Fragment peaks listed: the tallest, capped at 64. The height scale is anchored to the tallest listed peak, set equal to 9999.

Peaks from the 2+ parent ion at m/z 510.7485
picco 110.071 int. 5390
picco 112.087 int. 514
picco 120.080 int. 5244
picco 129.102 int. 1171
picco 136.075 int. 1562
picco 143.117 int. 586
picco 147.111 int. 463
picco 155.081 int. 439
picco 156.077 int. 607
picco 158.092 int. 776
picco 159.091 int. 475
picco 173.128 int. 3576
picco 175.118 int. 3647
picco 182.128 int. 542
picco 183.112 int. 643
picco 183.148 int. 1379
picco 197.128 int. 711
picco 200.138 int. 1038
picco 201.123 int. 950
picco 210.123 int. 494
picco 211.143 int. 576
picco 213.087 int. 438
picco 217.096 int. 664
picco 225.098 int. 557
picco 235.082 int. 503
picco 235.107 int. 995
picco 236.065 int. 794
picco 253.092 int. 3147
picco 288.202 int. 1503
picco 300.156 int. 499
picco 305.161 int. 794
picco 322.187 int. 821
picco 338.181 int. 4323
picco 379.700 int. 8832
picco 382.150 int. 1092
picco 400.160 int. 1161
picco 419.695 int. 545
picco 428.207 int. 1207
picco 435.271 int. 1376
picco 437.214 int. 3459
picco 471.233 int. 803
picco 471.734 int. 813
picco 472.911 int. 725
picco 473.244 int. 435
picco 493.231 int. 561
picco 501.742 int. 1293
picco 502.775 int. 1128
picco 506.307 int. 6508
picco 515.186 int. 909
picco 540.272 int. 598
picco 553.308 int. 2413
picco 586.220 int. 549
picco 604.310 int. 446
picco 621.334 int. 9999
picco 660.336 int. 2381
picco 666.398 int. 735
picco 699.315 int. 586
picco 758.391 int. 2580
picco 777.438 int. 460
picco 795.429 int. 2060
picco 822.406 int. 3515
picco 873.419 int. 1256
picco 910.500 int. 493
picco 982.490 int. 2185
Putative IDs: {"FDHDALFR": "99%"}
Mods: none
Mass error: -0.0 ppm
Matched intensity: 60%
Bond coverage: 7 of 7
Precursor neutral mass: 1019.482 Da
Residues whose order the peaks leave open: none
Interpreted peaks: 621.33: y5, 379.70: y6^2, 506.31: y4, 110.07: H immonium, 120.08: F immonium, 175.12: y1, 437.21: y7^2, 253.09: int DH, 758.39: y6, 435.27: y3, 501.74: prec-H2O^2, 873.42: y7, 428.21: y7-H2O^2, 400.16: b3, 382.15: b3-H2O, 235.11: a2, 515.19: b4, 322.19: y2, 305.16: y2-NH3, 158.09: y1-NH3, 699.32: b6, 225.10: int DH-CO, 586.22: b5, 112.09: R-NH3 immonium, 300.16: int DAL, 604.31: y5-NH3

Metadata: Organism: Arabidopsis thaliana. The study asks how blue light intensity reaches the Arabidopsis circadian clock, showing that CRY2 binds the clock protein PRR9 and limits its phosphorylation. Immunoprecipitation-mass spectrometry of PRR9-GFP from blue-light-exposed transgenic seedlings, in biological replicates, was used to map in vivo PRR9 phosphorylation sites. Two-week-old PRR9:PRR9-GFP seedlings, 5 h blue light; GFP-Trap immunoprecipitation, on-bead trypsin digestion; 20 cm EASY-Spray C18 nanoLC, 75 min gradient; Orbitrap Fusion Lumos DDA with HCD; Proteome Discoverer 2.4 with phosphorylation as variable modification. Sample details: genotype: PRR9:PRR9-GFP transgenic; material: seedlings; treatment: blue light 40 µmol m-2 s-1; time: 5 h blue light from ZT0 (ZT5); medium: MS medium with 3% sucrose; extract: GFP-Trap immunoprecipitation of PRR9-GFP, on-bead trypsin digest. The sample was digested using trypsin. Precursors were fragmented using HCD; instrument: Orbitrap Fusion Lumos.